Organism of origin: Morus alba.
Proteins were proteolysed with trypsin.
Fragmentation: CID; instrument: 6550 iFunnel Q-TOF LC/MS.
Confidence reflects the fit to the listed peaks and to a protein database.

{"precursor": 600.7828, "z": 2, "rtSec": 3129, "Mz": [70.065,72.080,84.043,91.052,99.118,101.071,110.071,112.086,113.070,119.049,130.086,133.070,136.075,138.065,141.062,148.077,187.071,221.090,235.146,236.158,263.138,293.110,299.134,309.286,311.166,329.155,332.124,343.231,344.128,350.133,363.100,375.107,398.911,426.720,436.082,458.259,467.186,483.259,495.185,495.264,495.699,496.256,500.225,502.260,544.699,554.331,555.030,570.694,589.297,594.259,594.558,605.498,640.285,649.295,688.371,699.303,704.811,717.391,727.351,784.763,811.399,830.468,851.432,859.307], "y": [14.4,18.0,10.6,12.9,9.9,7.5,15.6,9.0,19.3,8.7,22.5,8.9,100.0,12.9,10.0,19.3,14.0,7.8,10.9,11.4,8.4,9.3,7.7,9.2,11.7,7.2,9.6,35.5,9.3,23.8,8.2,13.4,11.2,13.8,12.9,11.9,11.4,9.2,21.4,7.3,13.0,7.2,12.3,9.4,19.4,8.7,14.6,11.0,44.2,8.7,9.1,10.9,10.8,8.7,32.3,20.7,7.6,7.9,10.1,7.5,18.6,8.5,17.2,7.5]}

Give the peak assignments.
y3 = 343.231, y4 = 458.259, y5 = 589.297, y6 = 688.371, y7 = 851.432, b2 = 187.071, b3 = 350.133, y1-NH3 = 130.086, b3-H2O = 332.124, b4-H2O = 495.185, b5-H2O = 594.259, internal GY = 221.090, internal YV = 263.138, internal MDP = 344.128, immonium P = 70.065, immonium V = 72.080, immonium E-H2O = 84.043, immonium Y = 136.075

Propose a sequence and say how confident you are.
EGYYVMDPVK
How sure: 0.99

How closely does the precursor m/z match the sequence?
We calculate m/z 600.7839, so the error is -1.8 ppm.

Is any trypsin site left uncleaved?
None present.